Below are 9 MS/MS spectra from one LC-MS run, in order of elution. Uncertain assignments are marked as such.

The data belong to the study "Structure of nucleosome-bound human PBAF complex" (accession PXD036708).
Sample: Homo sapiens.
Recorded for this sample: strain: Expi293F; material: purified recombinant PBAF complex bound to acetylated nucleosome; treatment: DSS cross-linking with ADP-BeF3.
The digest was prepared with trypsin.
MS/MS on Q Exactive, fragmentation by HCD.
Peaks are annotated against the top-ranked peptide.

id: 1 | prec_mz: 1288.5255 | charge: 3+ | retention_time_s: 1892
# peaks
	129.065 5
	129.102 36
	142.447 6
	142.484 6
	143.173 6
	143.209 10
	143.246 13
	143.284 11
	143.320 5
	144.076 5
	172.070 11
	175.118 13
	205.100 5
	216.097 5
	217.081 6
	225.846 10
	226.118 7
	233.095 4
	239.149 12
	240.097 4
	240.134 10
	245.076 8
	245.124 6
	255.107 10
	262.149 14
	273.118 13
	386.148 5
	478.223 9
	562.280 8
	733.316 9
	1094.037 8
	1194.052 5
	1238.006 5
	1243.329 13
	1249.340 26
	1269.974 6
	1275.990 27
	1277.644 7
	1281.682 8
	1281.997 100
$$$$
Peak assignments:
562.28	y(5)
172.07	b(2)
273.12	b(3)
733.32	b(7)
129.10	y(1)-H2O
255.11	b(3)-H2O
386.15	b(4)-H2O
144.08	a(2)
245.12	a(3)
Peptide: [Carbamidomethyl]-GGTMTDLDEQEDESMETTGKDEDENSTGNKGEQTK
Probability correct: 35%
Could also be: -

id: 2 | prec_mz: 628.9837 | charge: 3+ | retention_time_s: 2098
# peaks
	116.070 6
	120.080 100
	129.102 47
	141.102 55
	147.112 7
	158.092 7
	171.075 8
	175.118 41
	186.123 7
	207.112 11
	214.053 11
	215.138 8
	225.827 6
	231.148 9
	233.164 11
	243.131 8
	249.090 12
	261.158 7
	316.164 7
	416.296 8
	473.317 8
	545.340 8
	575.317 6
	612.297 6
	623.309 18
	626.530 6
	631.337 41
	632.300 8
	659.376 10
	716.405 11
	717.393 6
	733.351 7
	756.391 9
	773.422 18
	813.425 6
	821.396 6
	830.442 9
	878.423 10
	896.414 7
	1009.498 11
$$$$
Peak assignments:
175.12	y(1)
416.30	y(3)
545.34	y(4)
659.38	y(5)
773.42	y(6)
612.30	y(10)^2
575.32	b(4)
878.42	b(7)
158.09	y(1)-NH3
756.39	y(6)-NH3
316.16	b(2)-NH3
623.31	precursor-NH3^3
233.16	internal FL-CO
261.16	internal FL
120.08	F immonium
Peptide: K[Carbamidomethyl]FLESTDSFNNELKR
Probability correct: 30%
Could also be: [Carbamidomethyl]-KFLESTDSFNNELKR 25%; KFLE[Carbamidomethyl]STDSFNNELKR 10%
These differ only in where the modification sits.

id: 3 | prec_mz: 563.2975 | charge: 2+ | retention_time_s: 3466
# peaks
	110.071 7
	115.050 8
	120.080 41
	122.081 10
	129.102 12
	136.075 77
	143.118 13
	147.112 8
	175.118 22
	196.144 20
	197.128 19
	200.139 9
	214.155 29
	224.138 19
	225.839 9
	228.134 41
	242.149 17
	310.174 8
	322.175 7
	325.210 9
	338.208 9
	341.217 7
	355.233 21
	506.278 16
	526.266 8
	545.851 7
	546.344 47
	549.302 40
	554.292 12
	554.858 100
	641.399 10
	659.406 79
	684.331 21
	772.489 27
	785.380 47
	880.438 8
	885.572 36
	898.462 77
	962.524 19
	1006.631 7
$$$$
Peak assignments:
147.11	y(1)
310.17	y(2)
684.33	y(6)
785.38	y(7)
898.46	y(8)
506.28	y(9)^2
115.05	b(2)
228.13	b(3)
341.22	b(4)
129.10	y(1)-H2O
200.14	a(3)
554.29	precursor-H2O^2
120.08	F immonium
136.08	Y immonium
Peptide: GGILTST[Dehydrated]GFYK
Probability correct: 45%
Could also be: GGILTS[Dehydrated]TGFYK 40%
These differ only in where the modification sits.
Protein's organism: Homo sapiens

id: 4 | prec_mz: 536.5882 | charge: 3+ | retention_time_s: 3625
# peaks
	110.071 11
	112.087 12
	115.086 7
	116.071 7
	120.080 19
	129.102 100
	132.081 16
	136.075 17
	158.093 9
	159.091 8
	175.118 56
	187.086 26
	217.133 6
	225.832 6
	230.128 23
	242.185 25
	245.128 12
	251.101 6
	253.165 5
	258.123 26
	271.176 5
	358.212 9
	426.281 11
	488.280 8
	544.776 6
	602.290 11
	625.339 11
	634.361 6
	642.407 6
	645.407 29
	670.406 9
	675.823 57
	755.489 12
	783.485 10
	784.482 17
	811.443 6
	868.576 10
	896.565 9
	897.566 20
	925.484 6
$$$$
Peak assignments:
175.12	y(1)
488.28	y(4)
625.34	y(5)
811.44	y(7)
925.48	y(8)
544.78	y(9)^2
602.29	y(10)^2
675.82	y(11)^2
258.12	b(2)
158.09	y(1)-NH3
230.13	a(2)
110.07	H immonium
112.09	R-NH3 immonium
120.08	F immonium
136.08	Y immonium
159.09	W immonium
Peptide: AWFDYNSVHAIER
Probability correct: 99%
Could also be: -
Molecular formula: C74H102N20O21 | Precursor mass error: -6.3 ppm | Protein's organism: Homo sapiens | Specificity: one end was not made by the enzyme | Residues whose order the peaks leave open: A1-W2, S7-V8, A10-E12

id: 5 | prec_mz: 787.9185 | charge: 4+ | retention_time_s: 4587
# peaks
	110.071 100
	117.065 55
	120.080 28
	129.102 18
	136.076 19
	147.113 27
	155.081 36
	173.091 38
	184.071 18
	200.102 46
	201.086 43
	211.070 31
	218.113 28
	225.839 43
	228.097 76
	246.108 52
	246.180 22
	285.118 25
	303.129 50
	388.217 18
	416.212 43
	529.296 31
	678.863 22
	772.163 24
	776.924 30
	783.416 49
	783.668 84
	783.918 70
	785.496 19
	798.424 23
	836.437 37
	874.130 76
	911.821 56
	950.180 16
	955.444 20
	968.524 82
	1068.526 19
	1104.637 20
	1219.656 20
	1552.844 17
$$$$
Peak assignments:
147.11	y(1)
246.18	y(2)
1104.64	y(10)
1219.66	y(11)
678.86	y(12)^2
1552.84	y(14)
776.92	y(14)^2
836.44	y(24)^3
874.13	y(25)^3
911.82	y(26)^3
968.52	y(28)^3
246.11	b(2)
303.13	b(3)
416.21	b(4)
529.30	b(5)
129.10	y(1)-H2O
228.10	b(2)-H2O
285.12	b(3)-H2O
117.07	a(1)
218.11	a(2)
388.22	a(4)
783.42	precursor-H2O^4
783.67	precursor-NH3^4
155.08	internal AT-H2O
173.09	internal AT
110.07	H immonium
136.08	Y immonium
783.92	precursor-NH3^4 M+1
Peptide: [Carbamidomethyl]-STGLILDSGATHTTAIPVHDGYVLQQGIVK
Probability correct: 40%
Could also be: -

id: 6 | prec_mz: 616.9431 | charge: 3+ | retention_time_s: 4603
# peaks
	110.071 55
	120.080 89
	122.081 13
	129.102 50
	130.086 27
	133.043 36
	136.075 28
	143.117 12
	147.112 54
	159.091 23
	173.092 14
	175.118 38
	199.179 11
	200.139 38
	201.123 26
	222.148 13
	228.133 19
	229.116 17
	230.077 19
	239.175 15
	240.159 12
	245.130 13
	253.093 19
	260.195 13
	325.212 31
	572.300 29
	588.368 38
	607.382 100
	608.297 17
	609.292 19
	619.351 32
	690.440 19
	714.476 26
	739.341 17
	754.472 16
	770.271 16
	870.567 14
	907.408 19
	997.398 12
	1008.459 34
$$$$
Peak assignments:
147.11	y(1)
608.30	y(5)
739.34	y(6)
253.09	b(2)
770.27	b(6)
997.40	b(8)
129.10	y(1)-H2O
130.09	y(1)-NH3
200.14	y(2)-H2O
201.12	y(2)-NH3
110.07	H immonium
120.08	F immonium
133.04	C(cam) immonium
Peptide: DHLEC[Carbamidomethyl]DLNLMFENAK
Probability correct: 90%
Could also be: -
Molecular formula: C78H121N21O27S2 | Precursor mass error: -5.8 ppm | Protein's organism: Homo sapiens | Specificity: one end was not made by the enzyme | Residues whose order the peaks leave open: D1-H2, L3-D6, L7-N8, F11-A14

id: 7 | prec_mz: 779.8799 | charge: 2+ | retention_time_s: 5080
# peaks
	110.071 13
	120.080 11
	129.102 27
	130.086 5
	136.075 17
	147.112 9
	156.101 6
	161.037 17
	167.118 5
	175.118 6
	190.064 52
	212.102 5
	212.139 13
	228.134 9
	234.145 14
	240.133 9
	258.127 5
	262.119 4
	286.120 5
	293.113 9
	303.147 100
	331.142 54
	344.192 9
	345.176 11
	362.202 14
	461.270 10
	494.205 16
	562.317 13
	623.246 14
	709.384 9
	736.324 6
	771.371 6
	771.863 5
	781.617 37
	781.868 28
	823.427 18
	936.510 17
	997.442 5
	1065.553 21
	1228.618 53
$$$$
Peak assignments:
147.11	y(1)
234.15	y(2)
362.20	y(3)
461.27	y(4)
562.32	y(5)
709.38	y(6)
823.43	y(7)
936.51	y(8)
1065.55	y(9)
1228.62	y(10)
331.14	b(2)
494.21	b(3)
623.25	b(4)
736.32	b(5)
997.44	b(7)
129.10	y(1)-H2O
130.09	y(1)-NH3
344.19	y(3)-H2O
345.18	y(3)-NH3
190.06	a(1)
303.15	a(2)
771.37	precursor-NH3^2
228.13	internal LN
262.12	internal NF
293.11	internal YE
120.08	F immonium
136.08	Y immonium
Peptide: [Carbamidomethyl]-C[Carbamidomethyl]LYELNFTVQSK
Probability correct: 65%
Could also be: -

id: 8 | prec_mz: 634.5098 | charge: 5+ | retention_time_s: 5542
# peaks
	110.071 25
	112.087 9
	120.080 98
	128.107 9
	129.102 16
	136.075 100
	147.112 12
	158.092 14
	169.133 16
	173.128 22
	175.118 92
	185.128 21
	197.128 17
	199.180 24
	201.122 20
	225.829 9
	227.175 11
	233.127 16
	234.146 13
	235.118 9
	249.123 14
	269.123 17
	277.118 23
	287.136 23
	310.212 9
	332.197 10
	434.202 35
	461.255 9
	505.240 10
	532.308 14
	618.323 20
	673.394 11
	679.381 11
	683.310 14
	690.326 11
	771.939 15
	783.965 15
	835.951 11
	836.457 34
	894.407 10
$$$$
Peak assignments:
147.11	y(1)
234.15	y(2)
532.31	y(5)
679.38	y(6)
690.33	y(12)^2
894.41	y(16)^2
683.31	y(18)^3
201.12	b(2)
673.39	b(6)
129.10	y(1)-H2O
173.13	a(2)
169.13	internal PV-CO
197.13	internal PV
235.12	internal PH
249.12	internal TF
310.21	internal PVL
434.20	internal TFAN
110.07	H immonium
120.08	F immonium
136.08	Y immonium
Peptide: VTPVLYLNYGPYSSYAPHYDSTFANISK at M+1
Probability correct: 85%
Could also be: -
Molecular formula: C149H211N33O44 | Protein's organism: Homo sapiens | Residues whose order the peaks leave open: V1-T2, P3-Y6, L7-G10, P11-Y12, S13-A16, P17-T22, A24-I26

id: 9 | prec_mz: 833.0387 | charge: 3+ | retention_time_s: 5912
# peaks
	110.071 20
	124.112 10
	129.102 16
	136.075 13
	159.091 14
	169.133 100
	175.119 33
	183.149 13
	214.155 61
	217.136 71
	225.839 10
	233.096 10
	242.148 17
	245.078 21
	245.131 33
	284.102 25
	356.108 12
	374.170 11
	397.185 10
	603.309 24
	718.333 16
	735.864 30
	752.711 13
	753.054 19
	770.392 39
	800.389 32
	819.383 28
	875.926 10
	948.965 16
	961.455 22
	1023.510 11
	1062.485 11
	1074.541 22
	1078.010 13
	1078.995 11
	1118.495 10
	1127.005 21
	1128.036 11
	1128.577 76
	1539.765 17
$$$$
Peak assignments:
175.12	y(1)
603.31	y(5)
718.33	y(6)
961.46	y(8)
1074.54	y(9)
819.38	y(13)^2
875.93	y(14)^2
1062.49	y(17)^2
1127.01	y(18)^2
245.13	b(2)
374.17	b(3)
1539.77	y(13)-H3PO4
770.39	y(13)-H3PO4^2
948.97	y(16)-H3PO4^2
1078.01	y(18)-H3PO4^2
1118.50	y(18)-NH3^2
217.14	a(2)
800.39	precursor-H3PO4^3
245.08	internal ED
159.09	W immonium
Peptide: LMEEDELPS[Phospho]WIIKDDAEVER
Probability correct: 95%
Could also be: -
Molecular formula: C105H166N25O41PS | Precursor mass error: -7.5 ppm | Residues whose order the peaks leave open: L1-M2, E4-E6, P8-I11, K13-D14, A16-E19